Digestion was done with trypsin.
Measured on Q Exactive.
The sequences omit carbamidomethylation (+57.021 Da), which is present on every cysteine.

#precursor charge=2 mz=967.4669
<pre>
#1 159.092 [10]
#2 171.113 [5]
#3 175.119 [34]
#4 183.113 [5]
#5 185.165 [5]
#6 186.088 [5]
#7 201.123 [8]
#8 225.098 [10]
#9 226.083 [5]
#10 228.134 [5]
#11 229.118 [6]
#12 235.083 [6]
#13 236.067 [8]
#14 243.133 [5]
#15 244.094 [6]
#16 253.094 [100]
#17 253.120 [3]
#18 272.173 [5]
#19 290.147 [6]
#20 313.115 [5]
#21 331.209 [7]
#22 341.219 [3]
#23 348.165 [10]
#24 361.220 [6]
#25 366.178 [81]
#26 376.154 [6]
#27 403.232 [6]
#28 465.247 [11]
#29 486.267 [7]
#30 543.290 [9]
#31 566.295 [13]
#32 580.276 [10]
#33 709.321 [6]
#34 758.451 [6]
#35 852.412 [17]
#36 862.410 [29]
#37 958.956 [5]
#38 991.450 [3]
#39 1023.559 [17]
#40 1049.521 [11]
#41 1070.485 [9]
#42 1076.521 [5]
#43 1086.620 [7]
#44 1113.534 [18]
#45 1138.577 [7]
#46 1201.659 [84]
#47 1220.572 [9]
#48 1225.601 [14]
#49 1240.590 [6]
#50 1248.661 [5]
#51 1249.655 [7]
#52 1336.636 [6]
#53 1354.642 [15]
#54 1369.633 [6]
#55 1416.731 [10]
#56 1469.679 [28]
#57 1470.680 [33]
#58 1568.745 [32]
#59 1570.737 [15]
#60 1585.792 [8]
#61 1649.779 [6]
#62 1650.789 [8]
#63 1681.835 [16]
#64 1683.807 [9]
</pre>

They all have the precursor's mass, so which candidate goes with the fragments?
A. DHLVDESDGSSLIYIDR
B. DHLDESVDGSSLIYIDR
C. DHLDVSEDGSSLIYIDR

The peptide is DHLVDESDGSSLIYIDR (A).

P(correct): 99%
Matched peaks: y1 at 175.12, internal SL-H2O at 183.11, internal SL at 201.12, a2 at 225.10, internal ID at 229.12, b2-H2O at 235.08, b2 at 253.09, y2 at 290.15, b3-H2O at 348.17, b3 at 366.18, y3 at 403.23, b4 at 465.25, y4 at 566.30, b5 at 580.28, b6 at 709.32, prec-NH3²⁺ at 958.96, y9 at 1023.56, y10 at 1138.58, y11 at 1225.60, y12-H2O at 1336.64, y12 at 1354.64, y13 at 1469.68, y13 M+1 at 1470.68, y14 at 1568.75, y15 at 1681.84